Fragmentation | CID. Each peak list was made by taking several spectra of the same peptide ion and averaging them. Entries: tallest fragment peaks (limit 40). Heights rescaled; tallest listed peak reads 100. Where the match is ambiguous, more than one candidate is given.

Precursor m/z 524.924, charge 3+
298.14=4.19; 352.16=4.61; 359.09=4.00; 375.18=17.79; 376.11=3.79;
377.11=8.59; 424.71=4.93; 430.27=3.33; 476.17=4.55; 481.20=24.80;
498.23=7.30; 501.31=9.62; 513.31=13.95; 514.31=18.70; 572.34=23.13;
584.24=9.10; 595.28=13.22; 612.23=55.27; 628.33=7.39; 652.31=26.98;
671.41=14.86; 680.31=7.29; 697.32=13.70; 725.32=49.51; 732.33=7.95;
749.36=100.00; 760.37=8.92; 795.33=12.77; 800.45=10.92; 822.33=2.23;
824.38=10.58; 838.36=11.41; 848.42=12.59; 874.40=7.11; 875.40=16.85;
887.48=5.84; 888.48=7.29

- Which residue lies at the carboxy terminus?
  Arginine (R).

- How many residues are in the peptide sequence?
  14 residues.

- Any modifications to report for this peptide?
  No, none.

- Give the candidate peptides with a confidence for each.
  HVDEMIVPGPHGER
Confidence: secure, 99%

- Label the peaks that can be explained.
  y7 at 749.36, b5 at 612.23, b6 at 725.32, y6 at 652.31, b4 at 481.20, y7 2+ at 375.18, a6 at 697.32, y5 at 595.28, y8 at 848.42, b7 at 824.38, a5 at 584.24, y7-NH3 at 732.33, y4 at 498.23, y8 2+ at 424.71, b3 at 352.16, y5 2+ at 298.14, internal-DEM at 376.11

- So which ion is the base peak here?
  mz=749.36; ion=y7; description=the last 7 residues (PGPHGER), charge 1+

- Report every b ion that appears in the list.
  b3, b4, b5, b6 and b7.

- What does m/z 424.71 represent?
  The identity of the m/z 424.71 peak is y8 2+: the last 8 residues (VPGPHGER), charge 2+.